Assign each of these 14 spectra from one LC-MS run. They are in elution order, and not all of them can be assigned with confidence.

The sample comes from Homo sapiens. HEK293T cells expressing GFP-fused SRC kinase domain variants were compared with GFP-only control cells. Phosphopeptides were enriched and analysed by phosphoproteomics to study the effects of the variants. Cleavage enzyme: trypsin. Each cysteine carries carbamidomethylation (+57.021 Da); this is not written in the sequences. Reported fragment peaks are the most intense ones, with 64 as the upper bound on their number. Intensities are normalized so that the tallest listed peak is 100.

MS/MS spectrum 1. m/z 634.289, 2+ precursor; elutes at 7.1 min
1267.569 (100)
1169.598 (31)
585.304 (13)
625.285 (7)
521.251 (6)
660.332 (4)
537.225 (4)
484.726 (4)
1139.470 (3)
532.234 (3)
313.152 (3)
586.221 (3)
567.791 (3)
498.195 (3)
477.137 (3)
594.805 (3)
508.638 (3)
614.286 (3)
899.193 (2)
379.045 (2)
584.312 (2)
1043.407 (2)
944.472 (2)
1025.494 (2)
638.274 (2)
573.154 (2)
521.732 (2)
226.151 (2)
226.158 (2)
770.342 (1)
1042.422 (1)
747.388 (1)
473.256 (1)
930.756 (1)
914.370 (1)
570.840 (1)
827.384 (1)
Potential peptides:
- KPQSS(ph)STEPAR: 55%
- KPQS(ph)SSTEPAR: 45%
Positional isomers that this scan does not fully resolve.
Assignments (best match):
mz,ion
226.16,b2
521.25,y10-H3PO4++
585.30,parent-H3PO4++
625.29,parent-H2O++
660.33,y6
827.38,b8-H3PO4
914.37,y8
1042.42,y9
1139.47,y10
1267.57,parent

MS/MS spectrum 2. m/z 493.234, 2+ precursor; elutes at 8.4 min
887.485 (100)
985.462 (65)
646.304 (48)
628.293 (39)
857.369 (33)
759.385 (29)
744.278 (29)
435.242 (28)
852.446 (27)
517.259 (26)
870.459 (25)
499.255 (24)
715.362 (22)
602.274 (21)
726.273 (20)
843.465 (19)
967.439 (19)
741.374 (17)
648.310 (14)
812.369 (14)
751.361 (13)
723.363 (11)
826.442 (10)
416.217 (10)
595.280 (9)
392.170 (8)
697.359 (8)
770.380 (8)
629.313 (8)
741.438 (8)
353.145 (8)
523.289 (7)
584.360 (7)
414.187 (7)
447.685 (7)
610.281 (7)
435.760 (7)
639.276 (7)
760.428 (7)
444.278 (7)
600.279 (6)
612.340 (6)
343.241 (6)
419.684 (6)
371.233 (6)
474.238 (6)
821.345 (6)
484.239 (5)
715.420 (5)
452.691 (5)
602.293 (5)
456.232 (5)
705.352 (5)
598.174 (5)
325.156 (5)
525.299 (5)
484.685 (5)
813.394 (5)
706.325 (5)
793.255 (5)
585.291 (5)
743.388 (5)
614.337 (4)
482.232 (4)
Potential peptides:
- KIETS(ph)AEK: 85%
- KIET(ph)SAEK: 10%
Positional isomers that this scan does not fully resolve.
PTMs: phosphorylation on S5
Bond coverage: 4 of 7
Order not fixed by the main ion series: T4-S5, A6-K8
Assignments (best match):
mz,ion
371.23,b3
416.22,y4-H3PO4
517.26,y5-H3PO4
612.34,b6-H3PO4
639.28,b5
646.30,y6-H3PO4
726.27,y6-H2O
741.37,b7-H3PO4
744.28,y6
759.39,y7-H3PO4
821.35,b7-H2O
857.37,y7
985.46,parent

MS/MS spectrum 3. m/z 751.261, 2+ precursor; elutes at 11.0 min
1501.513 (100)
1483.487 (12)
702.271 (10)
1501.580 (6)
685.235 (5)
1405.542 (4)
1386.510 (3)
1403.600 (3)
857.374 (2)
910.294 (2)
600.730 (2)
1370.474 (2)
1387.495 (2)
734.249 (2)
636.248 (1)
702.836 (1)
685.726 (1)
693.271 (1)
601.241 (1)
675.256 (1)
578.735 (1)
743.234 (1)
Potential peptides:
- STY(ph)FSDEEELSD: 30%
- STYFS(ph)DEEELSD: 15%
- ST(ph)YFSDEEELSD: 5%
Positional isomers that this scan does not fully resolve.
Assignments (best match):
mz,ion
702.27,parent-H3PO4++
910.29,b7

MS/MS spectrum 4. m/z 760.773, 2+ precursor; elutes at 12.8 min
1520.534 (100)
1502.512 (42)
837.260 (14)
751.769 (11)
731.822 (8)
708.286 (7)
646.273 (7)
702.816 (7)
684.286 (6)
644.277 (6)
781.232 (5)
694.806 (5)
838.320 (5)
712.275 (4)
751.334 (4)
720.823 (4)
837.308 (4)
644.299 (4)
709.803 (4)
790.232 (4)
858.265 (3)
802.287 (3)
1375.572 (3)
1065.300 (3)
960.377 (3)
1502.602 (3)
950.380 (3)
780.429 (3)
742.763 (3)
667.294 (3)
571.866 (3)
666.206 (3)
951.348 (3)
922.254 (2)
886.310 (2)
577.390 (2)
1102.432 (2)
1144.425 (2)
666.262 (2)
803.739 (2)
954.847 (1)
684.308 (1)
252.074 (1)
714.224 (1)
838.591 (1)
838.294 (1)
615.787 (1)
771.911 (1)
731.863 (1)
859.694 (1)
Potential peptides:
- ESCGHLGDCY(ph)SR: 30%
- ESCGHLGDCYS(ph)R: 30%
Positional isomers that this scan does not fully resolve.
Assignments (best match):
mz,ion
666.26,b6-H2O
684.29,b6
751.77,parent-H2O++
837.26,y6
838.32,b8-H2O
1144.43,y9
1520.53,parent

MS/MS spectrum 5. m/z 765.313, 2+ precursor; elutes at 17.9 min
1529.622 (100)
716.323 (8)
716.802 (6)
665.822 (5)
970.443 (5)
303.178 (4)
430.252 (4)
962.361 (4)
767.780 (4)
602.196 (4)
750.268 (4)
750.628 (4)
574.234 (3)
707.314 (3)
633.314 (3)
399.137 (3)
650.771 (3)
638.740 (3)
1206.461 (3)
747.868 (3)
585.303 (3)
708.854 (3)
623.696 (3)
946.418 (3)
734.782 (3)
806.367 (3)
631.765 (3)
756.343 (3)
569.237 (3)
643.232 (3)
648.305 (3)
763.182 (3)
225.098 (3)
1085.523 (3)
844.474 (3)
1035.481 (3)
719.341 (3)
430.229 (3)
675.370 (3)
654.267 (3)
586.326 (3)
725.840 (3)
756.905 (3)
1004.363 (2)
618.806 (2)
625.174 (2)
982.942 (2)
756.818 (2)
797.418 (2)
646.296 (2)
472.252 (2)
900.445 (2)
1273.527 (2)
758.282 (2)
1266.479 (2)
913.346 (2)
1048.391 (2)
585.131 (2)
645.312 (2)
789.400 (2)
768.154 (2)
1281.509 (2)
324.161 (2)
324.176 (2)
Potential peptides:
- HSVTGY(ph)GDCAVGAR: 90%
PTMs: phosphorylation on Y6
Bond coverage: 5 of 13
Order not fixed by the main ion series: H1-S2, T4-G5, Y6-D8, C9-V11, G12-R14
Assignments:
mz,ion
225.10,b2
303.18,y3
633.31,y6
716.32,parent-H3PO4++
1048.39,y9
1206.46,y11
1529.62,parent

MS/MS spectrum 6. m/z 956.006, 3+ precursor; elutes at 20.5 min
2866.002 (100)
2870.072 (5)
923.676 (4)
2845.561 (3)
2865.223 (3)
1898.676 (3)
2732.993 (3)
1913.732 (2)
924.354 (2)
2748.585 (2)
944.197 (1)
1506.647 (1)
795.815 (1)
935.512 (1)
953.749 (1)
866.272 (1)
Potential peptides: no confident match

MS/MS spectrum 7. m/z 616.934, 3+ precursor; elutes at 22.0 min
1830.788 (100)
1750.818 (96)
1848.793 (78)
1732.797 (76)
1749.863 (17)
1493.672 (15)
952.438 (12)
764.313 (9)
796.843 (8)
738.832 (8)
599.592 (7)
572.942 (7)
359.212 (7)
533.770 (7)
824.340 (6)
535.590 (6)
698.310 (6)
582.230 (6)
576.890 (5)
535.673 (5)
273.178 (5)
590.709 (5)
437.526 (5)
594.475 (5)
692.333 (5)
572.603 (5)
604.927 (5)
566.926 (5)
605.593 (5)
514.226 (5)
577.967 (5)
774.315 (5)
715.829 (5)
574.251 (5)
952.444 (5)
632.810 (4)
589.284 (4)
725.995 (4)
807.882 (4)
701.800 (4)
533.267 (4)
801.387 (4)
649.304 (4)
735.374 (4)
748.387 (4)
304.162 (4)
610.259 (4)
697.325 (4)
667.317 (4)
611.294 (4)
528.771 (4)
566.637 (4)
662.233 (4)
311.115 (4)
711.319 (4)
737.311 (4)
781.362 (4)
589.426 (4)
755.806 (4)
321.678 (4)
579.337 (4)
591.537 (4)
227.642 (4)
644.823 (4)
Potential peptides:
- EKT(ph)ESELKFEEDER: 60%
- EKTES(ph)ELKFEEDER: 30%
Positional isomers that this scan does not fully resolve.
Assignments (best match):
mz,ion
304.16,y2
533.27,y8++
764.31,b12-H2O++
824.34,y6
952.44,y7
1493.67,y12-H3PO4
1848.79,parent

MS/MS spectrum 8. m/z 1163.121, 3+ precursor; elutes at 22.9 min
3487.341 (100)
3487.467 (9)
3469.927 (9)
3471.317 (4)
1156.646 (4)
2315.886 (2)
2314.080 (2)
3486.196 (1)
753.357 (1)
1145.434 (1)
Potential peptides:
- KSSSGNENDEQDSDNANMSTQS(ph)PVSSEEYDR: 25%
- KSSSGNENDEQDSDNANMSTQSPVSSEEY(ph)DR: 10%
- KSSSGNENDEQDSDNANMSTQSPVS(ph)SEEYDR: 10%
- KSSSGNENDEQDSDNANMSTQSPVSS(ph)EEYDR: 10%
Positional isomers that this scan does not fully resolve.
Assignments (best match):
mz,ion
3487.34,parent

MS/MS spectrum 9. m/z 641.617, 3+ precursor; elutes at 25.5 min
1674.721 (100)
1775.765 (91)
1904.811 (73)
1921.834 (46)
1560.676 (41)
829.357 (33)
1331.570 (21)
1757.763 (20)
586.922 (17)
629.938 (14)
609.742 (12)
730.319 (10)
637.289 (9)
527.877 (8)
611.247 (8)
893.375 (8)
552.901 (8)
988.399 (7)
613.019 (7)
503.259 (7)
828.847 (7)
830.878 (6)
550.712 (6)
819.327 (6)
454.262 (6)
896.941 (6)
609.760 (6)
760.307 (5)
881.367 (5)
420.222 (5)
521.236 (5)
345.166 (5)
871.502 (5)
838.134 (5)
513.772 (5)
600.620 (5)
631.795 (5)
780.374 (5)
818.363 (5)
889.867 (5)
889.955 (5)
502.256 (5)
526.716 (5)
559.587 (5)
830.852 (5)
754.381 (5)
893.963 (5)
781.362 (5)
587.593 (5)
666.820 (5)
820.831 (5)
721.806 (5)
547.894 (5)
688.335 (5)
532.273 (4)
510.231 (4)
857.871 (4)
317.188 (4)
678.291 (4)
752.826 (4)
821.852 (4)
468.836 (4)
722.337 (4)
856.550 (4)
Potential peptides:
- FTNTQITEHY(ph)STCIK: 80%
- FTNTQITEHYS(ph)TCIK: 10%
- FTNTQITEHYST(ph)CIK: 10%
Positional isomers that this scan does not fully resolve.
Assignments (best match):
mz,ion
420.22,y3
503.26,y4-H2O
550.71,y8-NH3++
609.74,y9++
688.34,b6-NH3
721.81,y11-NH3++
730.32,y11++
829.36,y13-NH3++
988.40,y7
1331.57,y10
1560.68,y12
1674.72,y13
1757.76,y14-H2O
1775.77,y14

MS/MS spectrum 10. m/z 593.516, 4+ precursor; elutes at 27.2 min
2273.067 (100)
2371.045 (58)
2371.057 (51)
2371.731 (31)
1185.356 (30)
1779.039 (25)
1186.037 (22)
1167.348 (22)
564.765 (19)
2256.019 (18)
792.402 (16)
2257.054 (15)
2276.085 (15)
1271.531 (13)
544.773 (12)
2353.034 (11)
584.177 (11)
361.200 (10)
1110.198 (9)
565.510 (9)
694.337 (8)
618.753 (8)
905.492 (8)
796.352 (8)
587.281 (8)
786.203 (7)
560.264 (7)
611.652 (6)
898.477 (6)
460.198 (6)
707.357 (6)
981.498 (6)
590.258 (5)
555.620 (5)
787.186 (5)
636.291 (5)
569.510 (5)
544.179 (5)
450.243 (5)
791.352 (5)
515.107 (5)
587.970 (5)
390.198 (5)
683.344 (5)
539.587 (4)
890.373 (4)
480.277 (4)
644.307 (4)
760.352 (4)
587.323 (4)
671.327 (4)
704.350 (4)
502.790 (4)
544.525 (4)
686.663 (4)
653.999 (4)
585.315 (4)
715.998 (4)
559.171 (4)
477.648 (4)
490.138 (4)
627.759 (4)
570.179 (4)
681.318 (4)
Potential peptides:
- KSES(ph)PFRETEPLVS(ph)PHQDK: 40%
- KS(ph)ESPFRETEPLVS(ph)PHQDK: 10%
- KSESPFRET(ph)EPLVS(ph)PHQDK: 10%
Positional isomers that this scan does not fully resolve.
Assignments (best match):
mz,ion
390.20,y3
587.28,b10-H3PO4++
627.76,b10-NH3++
792.40,y7-H3PO4
890.37,y7
905.49,y8-H3PO4
1271.53,b10
2371.05,parent

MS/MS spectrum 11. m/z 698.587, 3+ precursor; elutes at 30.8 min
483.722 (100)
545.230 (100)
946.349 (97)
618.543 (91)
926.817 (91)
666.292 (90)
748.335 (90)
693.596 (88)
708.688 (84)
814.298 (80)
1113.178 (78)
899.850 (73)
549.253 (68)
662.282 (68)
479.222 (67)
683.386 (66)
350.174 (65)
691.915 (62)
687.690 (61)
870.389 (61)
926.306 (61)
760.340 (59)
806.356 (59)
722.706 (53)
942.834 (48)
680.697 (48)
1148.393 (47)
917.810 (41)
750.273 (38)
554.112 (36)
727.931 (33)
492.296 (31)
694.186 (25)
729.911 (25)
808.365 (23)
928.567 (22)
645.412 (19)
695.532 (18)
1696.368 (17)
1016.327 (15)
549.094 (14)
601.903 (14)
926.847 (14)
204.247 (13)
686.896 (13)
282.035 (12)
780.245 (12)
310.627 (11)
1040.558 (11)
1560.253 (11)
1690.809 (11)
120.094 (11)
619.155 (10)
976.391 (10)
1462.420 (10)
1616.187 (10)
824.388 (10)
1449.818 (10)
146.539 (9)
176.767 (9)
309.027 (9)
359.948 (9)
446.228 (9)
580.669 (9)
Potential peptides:
- KSSADT(ph)EFSDECT(ph)TAER: 15%
- KS(ph)SADTEFSDECT(ph)TAER: 15%
- KSS(ph)ADTEFSDECT(ph)TAER: 10%
- KSSADT(ph)EFSDECTT(ph)AER: 5%
Positional isomers that this scan does not fully resolve.
Assignments (best match):
mz,ion
946.35,b8
1148.39,b10

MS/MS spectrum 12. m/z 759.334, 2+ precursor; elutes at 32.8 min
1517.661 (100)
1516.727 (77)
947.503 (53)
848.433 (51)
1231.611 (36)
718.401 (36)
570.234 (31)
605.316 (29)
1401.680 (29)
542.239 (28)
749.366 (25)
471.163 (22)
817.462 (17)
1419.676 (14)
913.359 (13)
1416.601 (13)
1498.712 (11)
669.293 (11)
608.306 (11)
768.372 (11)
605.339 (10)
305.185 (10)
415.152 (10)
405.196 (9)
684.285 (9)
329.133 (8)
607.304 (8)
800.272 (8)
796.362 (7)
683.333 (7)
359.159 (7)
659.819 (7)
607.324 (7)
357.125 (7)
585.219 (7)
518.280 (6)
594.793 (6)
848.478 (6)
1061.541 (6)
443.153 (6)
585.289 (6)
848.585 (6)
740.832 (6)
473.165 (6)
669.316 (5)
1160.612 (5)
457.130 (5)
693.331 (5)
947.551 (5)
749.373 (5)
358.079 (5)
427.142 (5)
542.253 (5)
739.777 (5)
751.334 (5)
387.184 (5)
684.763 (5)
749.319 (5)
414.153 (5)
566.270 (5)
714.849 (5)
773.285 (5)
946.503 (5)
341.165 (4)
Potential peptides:
- TSS(ph)TDEVLSLEEK: 50%
- TSST(ph)DEVLSLEEK: 35%
- TS(ph)STDEVLSLEEK: 15%
Positional isomers that this scan does not fully resolve.
Assignments (best match):
mz,ion
359.16,b4-H3PO4
387.18,y3-H2O
405.20,y3
457.13,b4
518.28,y4
605.32,y5
659.82,y12-H3PO4++
718.40,y6
800.27,b7
817.46,y7
913.36,b8
946.50,y8
1061.54,y9
1231.61,y11-H3PO4
1416.60,y12
1517.66,parent

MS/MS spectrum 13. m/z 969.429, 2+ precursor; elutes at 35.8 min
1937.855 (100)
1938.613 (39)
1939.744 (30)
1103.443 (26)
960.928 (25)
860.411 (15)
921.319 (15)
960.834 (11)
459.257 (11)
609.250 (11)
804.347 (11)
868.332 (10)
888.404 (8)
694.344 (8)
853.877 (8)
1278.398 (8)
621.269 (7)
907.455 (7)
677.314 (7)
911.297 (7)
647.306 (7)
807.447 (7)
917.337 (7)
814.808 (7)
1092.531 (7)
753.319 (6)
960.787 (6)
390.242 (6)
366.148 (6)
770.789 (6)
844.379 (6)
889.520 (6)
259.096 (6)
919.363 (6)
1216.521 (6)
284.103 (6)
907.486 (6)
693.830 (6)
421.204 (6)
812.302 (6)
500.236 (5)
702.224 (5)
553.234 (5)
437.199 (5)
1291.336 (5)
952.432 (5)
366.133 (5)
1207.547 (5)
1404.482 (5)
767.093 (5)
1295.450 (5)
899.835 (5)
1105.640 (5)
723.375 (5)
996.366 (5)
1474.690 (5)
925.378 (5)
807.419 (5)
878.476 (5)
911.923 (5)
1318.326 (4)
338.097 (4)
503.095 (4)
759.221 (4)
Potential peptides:
- YSDVSGLLANY(ph)TDPQSK: 80%
- YSDVSGLLANYT(ph)DPQSK: 10%
Positional isomers that this scan does not fully resolve.
Assignments (best match):
mz,ion
366.13,b3
459.26,y4
609.25,b6
693.83,y12++
844.38,y15++
960.93,parent-NH3++
1103.44,y9
1216.52,y10
1937.86,parent

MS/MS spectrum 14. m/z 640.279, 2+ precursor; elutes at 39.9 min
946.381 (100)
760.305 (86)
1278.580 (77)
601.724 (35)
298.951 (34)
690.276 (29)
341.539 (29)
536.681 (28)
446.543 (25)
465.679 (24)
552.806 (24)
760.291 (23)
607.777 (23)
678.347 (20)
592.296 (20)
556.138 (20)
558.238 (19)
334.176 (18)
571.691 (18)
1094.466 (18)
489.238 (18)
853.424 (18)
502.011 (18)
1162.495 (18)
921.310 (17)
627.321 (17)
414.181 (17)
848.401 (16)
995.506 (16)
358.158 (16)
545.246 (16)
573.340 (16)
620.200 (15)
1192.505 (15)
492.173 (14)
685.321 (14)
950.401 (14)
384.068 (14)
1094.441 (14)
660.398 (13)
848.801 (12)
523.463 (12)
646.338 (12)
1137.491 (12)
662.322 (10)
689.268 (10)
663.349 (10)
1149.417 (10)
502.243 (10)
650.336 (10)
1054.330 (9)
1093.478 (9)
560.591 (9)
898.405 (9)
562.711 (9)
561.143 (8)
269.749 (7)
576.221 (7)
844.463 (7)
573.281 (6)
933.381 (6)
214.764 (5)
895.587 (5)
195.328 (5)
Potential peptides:
- SVFWASS(ph)PYR: 80%
- SVFWAS(ph)SPYR: 10%
Positional isomers that this scan does not fully resolve.
Assignments (best match):
mz,ion
334.18,b3
502.24,b4-H2O
573.28,b5-H2O
662.32,y6-H3PO4
689.27,y5
760.31,y6
848.40,y7-H3PO4
946.38,y7
1192.51,y9